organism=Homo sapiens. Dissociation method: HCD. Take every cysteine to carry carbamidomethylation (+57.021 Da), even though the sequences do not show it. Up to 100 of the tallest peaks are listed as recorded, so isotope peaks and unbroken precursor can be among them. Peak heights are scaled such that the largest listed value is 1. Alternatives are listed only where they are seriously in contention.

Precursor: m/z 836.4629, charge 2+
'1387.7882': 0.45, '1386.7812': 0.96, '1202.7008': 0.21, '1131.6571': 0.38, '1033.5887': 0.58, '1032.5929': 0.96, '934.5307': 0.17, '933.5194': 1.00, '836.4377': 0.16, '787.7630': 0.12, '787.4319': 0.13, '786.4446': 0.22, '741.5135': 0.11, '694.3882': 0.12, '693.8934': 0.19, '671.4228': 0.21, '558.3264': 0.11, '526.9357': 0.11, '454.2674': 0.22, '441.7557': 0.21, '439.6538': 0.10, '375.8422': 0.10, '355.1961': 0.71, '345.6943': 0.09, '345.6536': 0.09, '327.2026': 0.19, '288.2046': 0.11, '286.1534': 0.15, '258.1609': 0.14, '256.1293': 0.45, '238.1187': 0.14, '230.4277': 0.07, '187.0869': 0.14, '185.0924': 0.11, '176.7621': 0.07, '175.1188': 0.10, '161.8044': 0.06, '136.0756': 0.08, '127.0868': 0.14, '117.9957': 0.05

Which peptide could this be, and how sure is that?
- VWPSAVVFDLAQALR (prob. 0.99)

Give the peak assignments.
175.1188 y1, 185.0924 int(PS), 238.1187 int(PSA-H2O), 256.1293 int(PSA), 258.1609 a2, 286.1534 b2, 288.2046 y2, 355.1961 int(PSAV), 454.2674 int(PSAVV), 671.4228 y6, 693.8934 y13(2+), 786.4446 y7, 933.5194 y8, 934.5307 y8 iso1, 1032.5929 y9, 1033.5887 y9 iso1, 1131.6571 y10, 1202.7008 y11, 1386.7812 y13, 1387.7882 y13 iso1

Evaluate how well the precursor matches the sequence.
A theoretical m/z of 836.4645 puts the error at -1.9 ppm.